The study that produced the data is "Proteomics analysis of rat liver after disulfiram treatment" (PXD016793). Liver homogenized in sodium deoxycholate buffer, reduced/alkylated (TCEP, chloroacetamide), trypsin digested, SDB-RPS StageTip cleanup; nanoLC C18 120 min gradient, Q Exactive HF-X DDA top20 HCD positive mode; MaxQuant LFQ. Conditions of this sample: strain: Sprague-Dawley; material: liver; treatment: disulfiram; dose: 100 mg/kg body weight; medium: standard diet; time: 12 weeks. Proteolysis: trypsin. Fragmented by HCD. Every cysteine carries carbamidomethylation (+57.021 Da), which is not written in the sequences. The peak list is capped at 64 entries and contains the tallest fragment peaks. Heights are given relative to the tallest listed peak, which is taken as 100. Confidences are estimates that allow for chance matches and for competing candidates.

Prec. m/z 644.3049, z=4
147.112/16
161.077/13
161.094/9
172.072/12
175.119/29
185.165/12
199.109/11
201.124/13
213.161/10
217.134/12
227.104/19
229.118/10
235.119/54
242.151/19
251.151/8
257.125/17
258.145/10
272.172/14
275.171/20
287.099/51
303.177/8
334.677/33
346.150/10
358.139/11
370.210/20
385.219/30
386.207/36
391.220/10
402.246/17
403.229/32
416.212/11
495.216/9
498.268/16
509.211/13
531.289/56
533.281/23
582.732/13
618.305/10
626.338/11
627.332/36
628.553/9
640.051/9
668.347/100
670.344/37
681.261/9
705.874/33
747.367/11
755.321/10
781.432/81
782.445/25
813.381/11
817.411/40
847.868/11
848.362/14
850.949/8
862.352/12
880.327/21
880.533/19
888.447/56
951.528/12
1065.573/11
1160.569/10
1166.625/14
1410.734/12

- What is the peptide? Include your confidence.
  HPEMADQAHM[+15.9949]PFTNAVIHEVQR (99%)

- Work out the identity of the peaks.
  y1 = 175.119 | y2 = 303.177 | y3 = 402.246 | y4 = 531.289 | y5 = 668.347 | y5++ = 334.677 | y6 = 781.432 | y6++ = 391.220 | y8 = 951.528 | y9 = 1065.573 | y10 = 1166.625 | y12 = 1410.734 | y12++ = 705.874 | b2 = 235.119 | b6 = 681.261 | b9++ = 509.211 | b10++ = 582.732 | b13++ = 755.321 | b15++ = 847.868 | y3-NH3 = 385.219 | b3-H2O = 346.150 | b8-H2O = 862.352 | p-NH3++++ = 640.051 | int. VI-CO = 185.165 | int. PE-CO = 199.109 | int. EV-CO = 201.124 | int. VI = 213.161 | int. PE = 227.104 | int. EV = 229.118 | int. IH = 251.151 | b15++ iso1 = 848.362